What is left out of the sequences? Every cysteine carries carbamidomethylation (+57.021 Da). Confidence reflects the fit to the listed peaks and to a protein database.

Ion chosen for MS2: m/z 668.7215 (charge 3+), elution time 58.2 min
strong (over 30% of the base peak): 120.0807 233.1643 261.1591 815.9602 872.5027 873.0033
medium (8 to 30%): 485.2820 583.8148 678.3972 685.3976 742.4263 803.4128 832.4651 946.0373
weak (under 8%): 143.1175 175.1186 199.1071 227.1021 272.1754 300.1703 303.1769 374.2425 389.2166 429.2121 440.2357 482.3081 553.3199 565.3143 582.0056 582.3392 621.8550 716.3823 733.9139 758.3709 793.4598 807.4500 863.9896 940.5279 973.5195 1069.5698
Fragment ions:
imm F 120.0807
y1 175.1186
a2 233.1643
b2 261.1591
y2 303.1769
b3 374.2425
internal LFQ 389.2166
y3 440.2357
y4 553.3199
y9 2+ 565.3143
y14 3+ 582.0056
y14 3+ iso1 582.3392
y10 2+ 621.8550
y11 2+ 678.3972
y5 716.3823
y12-NH3 2+ 733.9139
y12 2+ 742.4263
y6 803.4128
y13-NH3 2+ 807.4500
y13 2+ 815.9602
y14-NH3 2+ 863.9896
y14 2+ 872.5027
y14 2+ iso1 873.0033
y15 2+ 946.0373
y8 973.5195
Hits:
1. LFLFQLLRGLSYIHQR 0.99
Mods: none
Formula: C96H150N26O21
Mass error: -2.1 ppm
Protein match: Cyclin-dependent kinase 14 (CDK14, O94921)
Protein positions: 235-250
Species: Homo sapiens
Precursor neutral mass: 2003.143 Da
Stretches of unproven order: G9-L10

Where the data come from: Source species: Homo sapiens. Protease: trypsin. The peptide ions were fragmented by HCD.